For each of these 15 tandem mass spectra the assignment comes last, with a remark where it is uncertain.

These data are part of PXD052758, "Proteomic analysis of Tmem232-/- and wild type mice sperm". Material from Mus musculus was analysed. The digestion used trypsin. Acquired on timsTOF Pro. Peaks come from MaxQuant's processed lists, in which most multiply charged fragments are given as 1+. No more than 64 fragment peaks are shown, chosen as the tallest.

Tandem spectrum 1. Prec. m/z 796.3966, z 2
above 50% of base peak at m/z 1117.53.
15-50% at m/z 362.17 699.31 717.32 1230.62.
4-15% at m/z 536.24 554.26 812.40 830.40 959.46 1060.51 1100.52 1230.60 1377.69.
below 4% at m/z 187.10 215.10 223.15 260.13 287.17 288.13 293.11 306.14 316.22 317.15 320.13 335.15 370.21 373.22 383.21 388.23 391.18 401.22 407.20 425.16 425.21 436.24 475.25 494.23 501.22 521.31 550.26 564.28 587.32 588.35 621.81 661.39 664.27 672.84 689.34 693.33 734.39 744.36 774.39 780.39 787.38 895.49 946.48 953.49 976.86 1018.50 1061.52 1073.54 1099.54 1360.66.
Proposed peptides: no reliable match

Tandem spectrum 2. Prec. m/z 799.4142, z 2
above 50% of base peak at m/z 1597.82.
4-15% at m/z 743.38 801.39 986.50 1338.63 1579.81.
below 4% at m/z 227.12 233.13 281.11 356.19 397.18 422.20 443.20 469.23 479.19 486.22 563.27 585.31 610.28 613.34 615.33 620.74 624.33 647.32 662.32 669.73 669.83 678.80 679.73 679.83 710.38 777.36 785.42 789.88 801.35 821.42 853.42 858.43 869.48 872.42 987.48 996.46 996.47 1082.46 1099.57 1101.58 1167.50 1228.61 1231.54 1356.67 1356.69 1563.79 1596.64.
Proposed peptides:
1) IQQELQSFQVDLK, carrying a sodium ion in place of a proton (+21.982 Da) at an undetermined site - 0.40
What each peak is:
m/z 624.33: y5
m/z 669.83: y11-H2O^2
m/z 858.43: y7
m/z 986.50: y8
m/z 1099.57: y9
m/z 1228.61: y10
m/z 1338.63: b11
m/z 1356.67: y11

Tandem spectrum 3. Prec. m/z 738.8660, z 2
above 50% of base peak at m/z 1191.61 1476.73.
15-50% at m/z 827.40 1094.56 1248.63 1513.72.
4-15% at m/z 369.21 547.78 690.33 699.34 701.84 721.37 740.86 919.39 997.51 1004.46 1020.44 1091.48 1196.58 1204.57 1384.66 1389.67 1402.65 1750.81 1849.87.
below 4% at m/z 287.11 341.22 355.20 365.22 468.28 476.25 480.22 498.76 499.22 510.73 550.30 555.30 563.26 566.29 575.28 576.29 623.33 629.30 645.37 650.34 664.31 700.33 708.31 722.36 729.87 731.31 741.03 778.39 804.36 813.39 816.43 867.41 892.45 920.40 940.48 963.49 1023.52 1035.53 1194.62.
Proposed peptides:
1) PMGPPGLAGPPGESGR - 0.99
Molecular formula: C63H101N19O20S; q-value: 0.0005; From protein: Collagen alpha-1(I) chain (Col1a1, P11087); Protein positions: 988-1003; Termini: one end was not made by the enzyme
What each peak is:
m/z 365.22: PPGL internal
m/z 480.22: b5
m/z 547.78: y12^2
m/z 650.34: b7
m/z 690.33: y15^2
m/z 699.34: y7
m/z 721.37: b8
m/z 729.87: p-H2O^2
m/z 778.39: b9
m/z 827.40: y9
m/z 940.48: y10
m/z 997.51: y11
m/z 1094.56: y12
m/z 1191.61: y13
m/z 1248.63: y14
m/z 1476.73: p

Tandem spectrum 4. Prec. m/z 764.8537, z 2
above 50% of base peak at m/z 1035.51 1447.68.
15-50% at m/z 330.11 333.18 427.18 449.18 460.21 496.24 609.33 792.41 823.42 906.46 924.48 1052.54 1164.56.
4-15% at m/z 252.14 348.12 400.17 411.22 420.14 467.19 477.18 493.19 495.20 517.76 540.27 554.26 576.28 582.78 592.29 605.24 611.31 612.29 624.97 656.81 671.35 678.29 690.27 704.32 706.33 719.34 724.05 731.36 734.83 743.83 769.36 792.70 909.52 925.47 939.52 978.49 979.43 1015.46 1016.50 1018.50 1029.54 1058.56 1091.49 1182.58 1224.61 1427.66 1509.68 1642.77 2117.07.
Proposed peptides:
1) TD(-h2o)MFQTVDLYEGK - 0.35
2) T(-h2o)DMFQTVDLYEGK - 0.30
3) TDMFQT(-h2o)VDLYEGK - 0.20
Localization is not certain.
From protein: Transgelin (Tagln, P37804); Protein positions: 109-121
What each peak is (top candidate):
m/z 330.11: b3
m/z 333.18: y3
m/z 477.18: b4
m/z 496.24: y4
m/z 517.76: y9-H2O^2
m/z 592.29: y5-NH3
m/z 605.24: b5
m/z 609.33: y5
m/z 656.81: y11-H2O^2
m/z 706.33: y6-H2O
m/z 823.42: y7
m/z 906.46: y8-H2O
m/z 924.48: y8
m/z 1015.46: b9-H2O
m/z 1035.51: y9-NH3
m/z 1052.54: y9
m/z 1182.58: y10-NH3
m/z 1427.66: y12

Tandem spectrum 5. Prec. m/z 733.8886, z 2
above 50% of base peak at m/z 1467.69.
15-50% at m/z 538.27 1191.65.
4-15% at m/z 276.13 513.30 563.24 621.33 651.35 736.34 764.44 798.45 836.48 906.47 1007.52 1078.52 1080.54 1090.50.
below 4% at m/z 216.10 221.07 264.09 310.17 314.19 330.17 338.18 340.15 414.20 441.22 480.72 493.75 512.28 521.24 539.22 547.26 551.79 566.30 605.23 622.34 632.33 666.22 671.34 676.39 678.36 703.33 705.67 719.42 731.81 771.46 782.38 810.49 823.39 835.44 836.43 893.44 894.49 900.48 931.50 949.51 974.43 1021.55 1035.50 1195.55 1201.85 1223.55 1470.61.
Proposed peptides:
1) FQALNELIPMYK - 0.99
Molecular formula: C69H107N15O18S; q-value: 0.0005; From protein: Endoplasmic reticulum aminopeptidase 1 (Erap1, Q9EQH2); Protein positions: 663-674; Termini: one end was not made by the enzyme
What each peak is:
m/z 276.13: b2
m/z 310.17: y2
m/z 441.22: y3
m/z 521.24: y4-NH3
m/z 538.27: y4
m/z 551.79: y9-H2O^2
m/z 651.35: y5
m/z 703.33: b6
m/z 764.44: y6
m/z 1007.52: y8
m/z 1191.65: y10

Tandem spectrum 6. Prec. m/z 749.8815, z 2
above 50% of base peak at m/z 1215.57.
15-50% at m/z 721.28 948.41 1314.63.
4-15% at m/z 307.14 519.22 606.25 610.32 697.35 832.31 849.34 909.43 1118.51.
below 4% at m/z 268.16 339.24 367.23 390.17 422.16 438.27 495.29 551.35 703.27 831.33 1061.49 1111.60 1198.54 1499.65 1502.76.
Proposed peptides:
1) AIVPGIVQN(deam)SPDC(cam)K - 0.99
Molecular formula: C64H107N17O22S; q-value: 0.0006; From protein: L-lactate dehydrogenase C chain (Ldhc, P00342); Protein positions: 119-132
What each peak is:
m/z 268.16: PGI internal
m/z 307.14: y2
m/z 367.23: IVPG internal
m/z 422.16: y3
m/z 438.27: b5
m/z 495.29: PGIVQ internal
m/z 519.22: y4
m/z 551.35: b6
m/z 606.25: y5
m/z 610.32: PGIVQN(deam) internal
m/z 703.27: y6-H2O
m/z 721.28: y6
m/z 831.33: y7-H2O
m/z 832.31: y7-NH3
m/z 849.34: y7
m/z 948.41: y8
m/z 1061.49: y9
m/z 1118.51: y10
m/z 1198.54: y11-NH3
m/z 1215.57: y11
m/z 1314.63: y12

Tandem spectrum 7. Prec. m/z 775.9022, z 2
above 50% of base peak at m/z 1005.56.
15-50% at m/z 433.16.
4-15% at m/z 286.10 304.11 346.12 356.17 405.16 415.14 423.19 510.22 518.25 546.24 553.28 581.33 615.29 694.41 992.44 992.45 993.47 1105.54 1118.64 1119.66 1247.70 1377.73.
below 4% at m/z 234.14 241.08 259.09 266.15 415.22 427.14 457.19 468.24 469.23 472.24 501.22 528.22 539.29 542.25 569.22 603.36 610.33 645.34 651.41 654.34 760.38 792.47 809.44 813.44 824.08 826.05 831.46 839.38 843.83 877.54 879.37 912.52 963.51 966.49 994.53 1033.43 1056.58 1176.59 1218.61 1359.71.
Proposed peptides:
1) SSEELPVDIILASVG, carrying a sodium ion in place of a proton (+21.982 Da) at an undetermined site - 0.90
From protein: Coatomer subunit gamma-1 (Copg1, Q9QZE5); Protein positions: 860-874
What each peak is:
m/z 241.08: EE-H2O internal
m/z 259.09: EE internal
m/z 286.10: b3-H2O
m/z 304.11: b3
m/z 346.12: SEE internal
m/z 415.14: b4-H2O
m/z 433.16: b4
m/z 469.23: EELP internal
m/z 518.25: a5
m/z 528.22: b5-H2O
m/z 546.24: b5
m/z 809.44: y8
m/z 879.37: b8
m/z 992.45: b9
m/z 993.47: b9+i
m/z 1005.56: y10
m/z 1105.54: b10
m/z 1118.64: y11
m/z 1218.61: b11
m/z 1247.70: y12

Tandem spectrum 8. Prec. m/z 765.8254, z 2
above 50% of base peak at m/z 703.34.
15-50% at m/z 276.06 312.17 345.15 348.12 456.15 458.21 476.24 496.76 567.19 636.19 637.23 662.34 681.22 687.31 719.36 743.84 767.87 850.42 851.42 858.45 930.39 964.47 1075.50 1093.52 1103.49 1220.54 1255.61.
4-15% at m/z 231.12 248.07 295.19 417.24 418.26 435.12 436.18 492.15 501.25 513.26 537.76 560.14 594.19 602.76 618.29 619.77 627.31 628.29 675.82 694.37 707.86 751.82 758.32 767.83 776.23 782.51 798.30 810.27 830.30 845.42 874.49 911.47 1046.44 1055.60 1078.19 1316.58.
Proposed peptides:
1) N(deam)C(cam)YQNFLDYHR - 0.98
Molecular formula: C67H91N19O21S; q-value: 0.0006; From protein: Cytochrome c oxidase subunit 6B2 (Cox6b2, Q80ZN9); Protein positions: 31-41
What each peak is:
m/z 248.07: a2
m/z 276.06: b2
m/z 312.17: y2
m/z 458.21: y3-NH3
m/z 537.76: y8-H2O^2
m/z 567.19: b4
m/z 619.77: y9-NH3^2
m/z 628.29: y9^2
m/z 681.22: b5
m/z 703.34: y5
m/z 810.27: b6-H2O
m/z 850.42: y6
m/z 964.47: y7
m/z 1075.50: y8-NH3
m/z 1255.61: y9

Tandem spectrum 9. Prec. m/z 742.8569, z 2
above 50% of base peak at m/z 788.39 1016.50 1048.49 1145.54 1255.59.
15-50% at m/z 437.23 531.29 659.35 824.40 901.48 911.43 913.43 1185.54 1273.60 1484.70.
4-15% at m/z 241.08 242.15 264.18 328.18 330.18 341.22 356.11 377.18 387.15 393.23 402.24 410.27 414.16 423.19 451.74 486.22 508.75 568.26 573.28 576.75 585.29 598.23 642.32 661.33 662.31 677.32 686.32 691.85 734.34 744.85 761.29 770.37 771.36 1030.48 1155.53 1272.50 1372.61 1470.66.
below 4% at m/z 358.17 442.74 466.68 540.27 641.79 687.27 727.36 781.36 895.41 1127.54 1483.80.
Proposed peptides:
1) IWHHSFYN(-nh3)ELR - 0.35
What each peak is:
m/z 437.23: b3
m/z 486.22: b7^2
m/z 661.33: b5
m/z 677.32: y5
m/z 686.32: y10^2
m/z 734.34: p-NH3^2
m/z 824.40: y6
m/z 911.43: y7
m/z 1030.48: y8-H2O
m/z 1048.49: y8
m/z 1185.54: y9
m/z 1484.70: p

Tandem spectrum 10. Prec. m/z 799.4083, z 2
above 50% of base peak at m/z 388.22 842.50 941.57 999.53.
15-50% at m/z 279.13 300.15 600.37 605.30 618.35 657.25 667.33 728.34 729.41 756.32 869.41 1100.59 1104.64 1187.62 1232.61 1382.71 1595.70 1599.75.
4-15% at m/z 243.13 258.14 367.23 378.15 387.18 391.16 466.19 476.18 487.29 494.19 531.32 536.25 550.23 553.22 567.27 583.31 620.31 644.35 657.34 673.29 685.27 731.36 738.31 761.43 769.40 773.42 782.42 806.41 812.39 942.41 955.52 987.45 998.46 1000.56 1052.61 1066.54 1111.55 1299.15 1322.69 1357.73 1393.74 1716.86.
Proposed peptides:
1) ADSGYYVLELVPSGK - 0.99
Molecular formula: C73H112N16O24; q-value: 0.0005; From protein: von Willebrand factor A domain-containing protein 1 (Vwa1, Q8R2Z5); Protein positions: 238-252; Termini: one end was not made by the enzyme
What each peak is:
m/z 388.22: y4
m/z 466.19: a5
m/z 476.18: b5-H2O
m/z 487.29: y5
m/z 494.19: b5
m/z 600.37: y6
m/z 657.25: b6
m/z 729.41: y7
m/z 738.31: b7-H2O
m/z 756.32: b7
m/z 842.50: y8
m/z 869.41: b8
m/z 941.57: y9
m/z 998.46: b9
m/z 1104.64: y10
m/z 1111.55: b10
m/z 1393.74: y13-H2O

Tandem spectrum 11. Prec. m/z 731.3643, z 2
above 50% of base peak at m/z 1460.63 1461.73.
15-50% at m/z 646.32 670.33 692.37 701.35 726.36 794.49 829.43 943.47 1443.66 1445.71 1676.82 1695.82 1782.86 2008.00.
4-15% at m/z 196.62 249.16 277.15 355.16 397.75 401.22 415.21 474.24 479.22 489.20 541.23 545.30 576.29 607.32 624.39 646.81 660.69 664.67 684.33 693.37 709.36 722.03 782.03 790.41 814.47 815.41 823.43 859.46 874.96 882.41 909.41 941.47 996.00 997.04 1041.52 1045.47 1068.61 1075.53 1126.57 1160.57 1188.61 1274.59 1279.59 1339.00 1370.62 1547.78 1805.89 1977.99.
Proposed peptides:
1) GISNFNHFQIER - 0.90
Molecular formula: C65H96N20O19; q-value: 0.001; From protein: Aldo-keto reductase family 1 member B7 (Akr1b7, P21300); Protein positions: 158-169; Termini: one end was not made by the enzyme
What each peak is:
m/z 355.16: b4-NH3
m/z 415.21: y6^2
m/z 545.30: y4
m/z 646.32: y10^2
m/z 692.37: y5
m/z 829.43: y6
m/z 943.47: y7
m/z 1045.47: b9
m/z 1274.59: y10-NH3

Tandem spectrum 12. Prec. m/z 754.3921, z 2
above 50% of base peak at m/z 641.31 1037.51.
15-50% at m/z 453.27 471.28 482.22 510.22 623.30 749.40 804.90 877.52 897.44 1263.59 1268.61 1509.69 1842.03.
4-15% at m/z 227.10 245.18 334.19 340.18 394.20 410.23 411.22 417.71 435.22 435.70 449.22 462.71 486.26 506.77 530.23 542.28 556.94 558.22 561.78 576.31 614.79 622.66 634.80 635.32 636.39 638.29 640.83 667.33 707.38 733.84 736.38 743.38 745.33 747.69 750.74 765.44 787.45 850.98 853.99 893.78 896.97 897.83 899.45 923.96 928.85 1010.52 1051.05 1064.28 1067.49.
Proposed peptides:
1) NFEHLIPDAPELI - 0.45
What each peak is:
m/z 245.18: y2
m/z 411.22: APEL internal
m/z 417.71: b7-NH3^2
m/z 453.27: y4-H2O
m/z 471.28: y4
m/z 510.22: b4-H2O
m/z 623.30: b5-H2O
m/z 641.31: b5
m/z 736.38: b6-H2O
m/z 1037.51: b9
m/z 1263.59: b11

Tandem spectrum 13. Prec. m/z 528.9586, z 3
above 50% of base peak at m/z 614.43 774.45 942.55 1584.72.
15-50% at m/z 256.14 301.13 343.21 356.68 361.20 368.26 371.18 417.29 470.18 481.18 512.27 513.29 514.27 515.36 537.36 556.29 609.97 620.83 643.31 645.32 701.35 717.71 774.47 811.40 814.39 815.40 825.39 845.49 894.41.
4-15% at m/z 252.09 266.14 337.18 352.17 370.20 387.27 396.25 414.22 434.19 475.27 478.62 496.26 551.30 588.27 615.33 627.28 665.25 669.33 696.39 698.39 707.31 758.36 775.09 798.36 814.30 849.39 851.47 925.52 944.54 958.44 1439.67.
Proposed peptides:
1) SC(cam)GKPIPAC(cam)VVLKR - 0.80
What each peak is:
m/z 515.36: y4
m/z 614.43: y5
m/z 615.33: a6
m/z 643.31: b6
m/z 774.47: y6
m/z 811.40: b8
m/z 845.49: y7
m/z 925.52: y8-NH3
m/z 942.55: y8

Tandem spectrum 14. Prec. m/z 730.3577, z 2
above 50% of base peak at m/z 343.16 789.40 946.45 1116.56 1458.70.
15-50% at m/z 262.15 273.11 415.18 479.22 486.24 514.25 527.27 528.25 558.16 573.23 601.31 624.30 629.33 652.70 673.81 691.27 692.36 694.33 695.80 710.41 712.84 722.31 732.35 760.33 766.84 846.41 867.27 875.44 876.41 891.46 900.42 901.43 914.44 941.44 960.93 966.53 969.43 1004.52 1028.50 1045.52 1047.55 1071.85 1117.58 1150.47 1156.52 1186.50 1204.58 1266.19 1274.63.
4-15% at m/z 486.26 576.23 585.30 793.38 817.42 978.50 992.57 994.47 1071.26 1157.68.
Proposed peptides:
1) GQSAAVASPGGSIDSR - 0.85
Molecular formula: C58H98N20O24; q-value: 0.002; From protein: Filamin-A (Flna, Q8BTM8); Protein positions: 9-24; Termini: one end was not made by the enzyme
What each peak is:
m/z 262.15: y2
m/z 486.26: a6
m/z 514.25: b6
m/z 585.30: b7
m/z 875.44: y9
m/z 946.45: y10
m/z 1028.50: y11-NH3
m/z 1045.52: y11
m/z 1116.56: y12
m/z 1274.63: y14

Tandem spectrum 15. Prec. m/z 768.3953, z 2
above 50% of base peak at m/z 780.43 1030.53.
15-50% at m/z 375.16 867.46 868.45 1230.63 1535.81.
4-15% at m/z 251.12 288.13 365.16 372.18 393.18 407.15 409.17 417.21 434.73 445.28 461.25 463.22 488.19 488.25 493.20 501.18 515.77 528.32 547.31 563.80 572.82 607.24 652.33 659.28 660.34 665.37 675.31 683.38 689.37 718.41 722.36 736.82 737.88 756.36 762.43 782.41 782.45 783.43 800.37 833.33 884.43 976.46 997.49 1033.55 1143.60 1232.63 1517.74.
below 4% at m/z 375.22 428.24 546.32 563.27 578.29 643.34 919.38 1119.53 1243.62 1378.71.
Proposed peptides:
1) ASFSIYSPHTGIQK - 0.99
Molecular formula: C70H106N18O21; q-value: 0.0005; From protein: Carboxypeptidase Q (Cpq, Q9WVJ3); Protein positions: 206-219; Termini: one end was not made by the enzyme
What each peak is:
m/z 288.13: b3-H2O
m/z 375.16: b4-H2O
m/z 393.18: b4
m/z 445.28: y4
m/z 488.25: b5-H2O
m/z 515.77: y9^2
m/z 528.32: y5-H2O
m/z 546.32: y5
m/z 563.80: y10-NH3^2
m/z 665.37: y6-H2O
m/z 683.38: y6
m/z 689.37: y12^2
m/z 756.36: b7
m/z 762.43: y7-H2O
m/z 780.43: y7
m/z 867.46: y8
m/z 1030.53: y9
m/z 1143.60: y10
m/z 1230.63: y11
m/z 1243.62: b12-H2O